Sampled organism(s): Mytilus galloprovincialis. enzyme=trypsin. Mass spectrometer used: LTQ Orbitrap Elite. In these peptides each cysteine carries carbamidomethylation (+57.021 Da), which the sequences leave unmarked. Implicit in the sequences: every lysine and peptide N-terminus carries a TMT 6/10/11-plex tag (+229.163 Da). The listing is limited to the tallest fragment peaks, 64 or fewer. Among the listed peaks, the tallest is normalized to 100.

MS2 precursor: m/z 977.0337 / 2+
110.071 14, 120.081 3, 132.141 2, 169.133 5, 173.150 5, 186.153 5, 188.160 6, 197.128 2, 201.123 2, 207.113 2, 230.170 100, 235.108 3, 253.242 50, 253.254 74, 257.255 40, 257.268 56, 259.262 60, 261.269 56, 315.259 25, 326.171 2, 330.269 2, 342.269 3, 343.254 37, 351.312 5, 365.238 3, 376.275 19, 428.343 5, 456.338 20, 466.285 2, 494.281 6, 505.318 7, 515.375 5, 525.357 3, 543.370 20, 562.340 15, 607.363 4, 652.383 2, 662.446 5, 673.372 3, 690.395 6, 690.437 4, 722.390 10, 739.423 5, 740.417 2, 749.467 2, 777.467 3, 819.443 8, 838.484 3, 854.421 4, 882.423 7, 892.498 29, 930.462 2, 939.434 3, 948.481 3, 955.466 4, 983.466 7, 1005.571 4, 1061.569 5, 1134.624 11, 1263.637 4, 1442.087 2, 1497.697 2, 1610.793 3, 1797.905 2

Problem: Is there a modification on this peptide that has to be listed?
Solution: No, none.

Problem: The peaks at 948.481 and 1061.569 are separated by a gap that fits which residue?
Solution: gap=113.088; residue=leucine or isoleucine (L/I); residue mass=113.084

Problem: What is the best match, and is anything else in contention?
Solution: LLSFSDLEEQGEK
ID confidence: 0.99

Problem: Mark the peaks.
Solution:
230.170 tag ion
343.254 b(1)
892.498 b(6)
315.259 a(1)
456.338 b(2)
543.370 b(3)
376.275 y(1)
562.340 y(3)
1134.624 b(8)
819.443 y(5)
505.318 y(2)
690.395 y(4)
1061.569 y(7)
515.375 a(3)
662.446 a(4)
428.343 a(2)
690.437 b(4)
1005.571 b(7)
1263.637 y(9)
777.467 b(5)
673.372 y(4)-NH3
525.357 b(3)-H2O
1610.793 y(12)
120.081 imm(F)
948.481 y(6)

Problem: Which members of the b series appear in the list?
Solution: b1, b2, b3, b4, b5, b6, b7 and b8.